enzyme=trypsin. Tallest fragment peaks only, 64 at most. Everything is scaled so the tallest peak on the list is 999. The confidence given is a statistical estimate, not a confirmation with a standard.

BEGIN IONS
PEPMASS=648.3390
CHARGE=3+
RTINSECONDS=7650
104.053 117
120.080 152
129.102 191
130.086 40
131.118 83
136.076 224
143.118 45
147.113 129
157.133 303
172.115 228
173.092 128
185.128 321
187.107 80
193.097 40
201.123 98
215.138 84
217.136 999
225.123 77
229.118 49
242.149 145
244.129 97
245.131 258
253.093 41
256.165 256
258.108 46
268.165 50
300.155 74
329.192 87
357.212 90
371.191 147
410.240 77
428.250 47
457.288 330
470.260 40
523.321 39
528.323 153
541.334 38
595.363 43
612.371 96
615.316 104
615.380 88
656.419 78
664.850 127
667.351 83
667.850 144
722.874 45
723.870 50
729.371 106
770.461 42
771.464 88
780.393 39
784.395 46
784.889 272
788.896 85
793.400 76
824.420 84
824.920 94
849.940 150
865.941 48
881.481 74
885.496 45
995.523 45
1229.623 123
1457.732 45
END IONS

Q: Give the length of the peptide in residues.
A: The peptide has 16 residues.

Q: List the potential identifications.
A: MILQEVSFNHELQNLK
Estimated confidence: firm

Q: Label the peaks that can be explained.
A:
147.11 y1
615.38 y5
881.48 y7
995.52 y8
1229.62 y10
664.85 y11^2
1457.73 y12
729.37 y12^2
793.40 y13^2
849.94 y14^2
245.13 b2
615.32 b5
129.10 y1-H2O
130.09 y1-NH3
357.21 y3-NH3
784.89 y13-NH3^2
784.40 b7-NH3
217.14 a2
371.19 int LQE
470.26 int LQEV
104.05 Imm-M
120.08 Imm-F

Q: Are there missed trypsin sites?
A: There are none.

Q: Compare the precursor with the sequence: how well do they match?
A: Compared with the calculated m/z (648.3400), the error amounts to -1.6 ppm.

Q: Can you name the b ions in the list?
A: b2 and b5.

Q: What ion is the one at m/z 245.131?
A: mz=245.131; ion=b2; description=the first 2 residues (MI), charge 1+